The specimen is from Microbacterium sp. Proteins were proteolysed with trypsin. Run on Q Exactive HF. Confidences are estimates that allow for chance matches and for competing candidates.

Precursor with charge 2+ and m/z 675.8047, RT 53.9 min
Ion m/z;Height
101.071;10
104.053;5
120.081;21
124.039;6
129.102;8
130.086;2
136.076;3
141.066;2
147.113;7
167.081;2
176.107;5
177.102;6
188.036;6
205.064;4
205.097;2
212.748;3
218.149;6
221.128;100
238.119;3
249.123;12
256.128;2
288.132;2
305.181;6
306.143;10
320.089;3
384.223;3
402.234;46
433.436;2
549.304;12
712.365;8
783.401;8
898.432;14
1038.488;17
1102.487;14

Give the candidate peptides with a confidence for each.
1. TFGM(ox)DAYFPSAK (very high)

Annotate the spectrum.
221.128: a2
402.234: y4
120.081: F immonium
1038.488: y10-CH4SO
898.432: y8
1102.487: y10
249.123: b2
549.304: y5
306.143: b3
783.401: y7
712.365: y6
129.102: y1-H2O
147.113: y1
305.181: y3
177.102: int FG-CO
218.149: y2
104.053: M immonium
205.064: int GM(ox)
320.089: int GM(ox)D
238.119: int PSA-H2O
384.223: y4-H2O
136.076: Y immonium
256.128: int PSA
130.086: y1-NH3
288.132: b3-H2O
205.097: int FG